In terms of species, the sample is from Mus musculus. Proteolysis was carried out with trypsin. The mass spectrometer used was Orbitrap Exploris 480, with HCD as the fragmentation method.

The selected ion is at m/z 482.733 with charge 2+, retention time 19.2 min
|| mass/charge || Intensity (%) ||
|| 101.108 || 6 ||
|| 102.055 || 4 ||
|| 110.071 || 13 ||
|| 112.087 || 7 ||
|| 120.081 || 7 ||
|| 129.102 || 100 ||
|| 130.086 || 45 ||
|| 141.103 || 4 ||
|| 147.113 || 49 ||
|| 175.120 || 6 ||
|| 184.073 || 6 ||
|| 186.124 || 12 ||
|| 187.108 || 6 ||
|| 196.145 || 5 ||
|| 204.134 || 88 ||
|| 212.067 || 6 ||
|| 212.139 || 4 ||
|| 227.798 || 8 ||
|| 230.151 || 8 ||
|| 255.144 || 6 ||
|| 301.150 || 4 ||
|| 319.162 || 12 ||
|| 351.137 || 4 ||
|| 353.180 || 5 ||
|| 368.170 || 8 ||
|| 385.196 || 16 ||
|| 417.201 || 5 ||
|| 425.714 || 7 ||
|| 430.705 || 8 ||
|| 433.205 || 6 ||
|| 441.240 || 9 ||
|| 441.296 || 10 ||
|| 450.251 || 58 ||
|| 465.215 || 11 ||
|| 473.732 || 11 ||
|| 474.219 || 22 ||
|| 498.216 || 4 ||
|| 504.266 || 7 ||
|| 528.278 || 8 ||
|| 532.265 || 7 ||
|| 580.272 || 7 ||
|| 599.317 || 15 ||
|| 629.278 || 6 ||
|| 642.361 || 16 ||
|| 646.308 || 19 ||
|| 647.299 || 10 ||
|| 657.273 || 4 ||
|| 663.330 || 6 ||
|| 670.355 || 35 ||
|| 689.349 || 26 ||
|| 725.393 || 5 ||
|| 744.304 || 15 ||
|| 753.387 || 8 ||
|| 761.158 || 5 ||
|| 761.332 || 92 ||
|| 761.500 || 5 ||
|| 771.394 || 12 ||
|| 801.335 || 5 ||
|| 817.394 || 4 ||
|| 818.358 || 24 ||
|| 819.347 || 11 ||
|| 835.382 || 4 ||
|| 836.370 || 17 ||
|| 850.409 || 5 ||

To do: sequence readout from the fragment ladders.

The precursor at m/z 482.733, charge 2+, has a neutral mass of 963.451 Da.

Take water plus a proton (19.018) as the start and read the y series from the C-terminus:
y1 147.113: +128.095 = K
y2 204.134: +57.021 = G
y3 319.162: +115.028 = D
y4 433.205: +114.043 = N
y5 580.272: +147.067 = F
y7 850.409: +270.137 = possibly N + R
Spacing between the final y ion and MH+: 114.05 = N

b ions in order from the N-terminus, measured from a proton (1.007):
b 385.196: +384.189 = an unread stretch
b 532.265: +147.069 = F
b 646.308: +114.043 = N
b 761.332: +115.024 = D
b 818.358: +57.026 = G
Last b ion to MH+ minus water: 128.09 = K

From these steps alone: N<gap 270.137>FNDGK.

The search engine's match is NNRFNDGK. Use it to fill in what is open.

The gap of 270.137 is NR, calculated 270.144.
The peptide's calculated mass is 963.452 Da.

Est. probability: 99%
Fragment assignments:
101.108 → K immonium
112.087 → R-NH3 immonium
120.081 → F immonium
129.102 → y1-H2O
130.086 → y1-NH3
147.113 → y1
186.124 → y2-H2O
187.108 → y2-NH3
204.134 → y2
212.067 → b2-NH3
301.150 → y3-H2O
319.162 → y3
368.170 → b3-NH3
385.196 → b3
417.201 → y7-NH3^2+
425.714 → y7^2+
433.205 → y4
473.732 → precursor-H2O^2+
474.219 → precursor-NH3^2+
504.266 → a4
532.265 → b4
580.272 → y5
629.278 → b5-NH3
646.308 → b5
744.304 → b6-NH3
761.332 → b6
801.335 → b7-NH3
818.358 → b7
850.409 → y7